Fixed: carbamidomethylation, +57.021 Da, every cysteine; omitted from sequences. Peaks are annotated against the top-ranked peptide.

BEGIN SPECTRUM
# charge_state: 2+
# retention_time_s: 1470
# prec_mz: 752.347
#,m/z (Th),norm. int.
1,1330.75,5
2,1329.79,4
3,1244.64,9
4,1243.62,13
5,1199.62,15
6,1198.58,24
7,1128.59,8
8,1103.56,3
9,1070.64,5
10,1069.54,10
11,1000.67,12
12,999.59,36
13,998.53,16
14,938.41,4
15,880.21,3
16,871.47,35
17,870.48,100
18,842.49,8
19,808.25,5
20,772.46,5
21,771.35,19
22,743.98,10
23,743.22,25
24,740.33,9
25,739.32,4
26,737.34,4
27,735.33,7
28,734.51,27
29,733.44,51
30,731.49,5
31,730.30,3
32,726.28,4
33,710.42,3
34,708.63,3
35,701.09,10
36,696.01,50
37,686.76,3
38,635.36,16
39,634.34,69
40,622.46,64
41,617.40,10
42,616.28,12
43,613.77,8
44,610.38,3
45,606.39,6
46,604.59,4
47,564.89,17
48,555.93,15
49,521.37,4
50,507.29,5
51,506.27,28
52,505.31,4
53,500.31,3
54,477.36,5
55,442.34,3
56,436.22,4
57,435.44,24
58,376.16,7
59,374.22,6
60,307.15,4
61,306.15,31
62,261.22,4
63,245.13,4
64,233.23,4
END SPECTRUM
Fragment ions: 870.48 y7, 634.34 y5 or b5, 622.46 y10^2+, 733.44 y6, 696.01 y11^2+, 999.59 y8, 871.47 y7 isotope, 306.15 y2, 506.27 y4, 734.51 y6 isotope, 743.22 precursor-18^2+, 1198.58 b10, 771.35 b6, 564.89 y9^2+, 998.53 b8, 555.93 y9-18^2+, 1199.62 b10 isotope, 1243.62 y10, 616.28 b5-18, 1000.67 y8 isotope, 1069.54 b9, 1244.64 y10 isotope, 1128.59 y9, 842.49 a7, 376.16 b3, 606.39 a5, 772.46 b6 isotope, 507.29 y4 isotope, 1070.64 b9 isotope, 477.36 a4, 233.23 a2, 505.31 b4, 261.22 b2, 1329.79 b11
Sequence: IFDEEHVQAEMR - 99%
Modifications: none; Elemental formula: C64H98N18O22S; Explained intensity: 81%; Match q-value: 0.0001; Protein's organism: Trypanosoma brucei; Precursor neutral mass: 1502.679 Da; Stretches of unproven order: V7-Q8

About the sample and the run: Species sampled: Trypanosoma brucei brucei TREU927. Sample conditions: strain: TREU927; material: affinity-purified mitoribosomal small subunit assembly intermediate. Digestion protease: trypsin. Instrument = LTQ Orbitrap Elite. Low-resolution MS/MS; allow 0.5 m/z on fragment masses.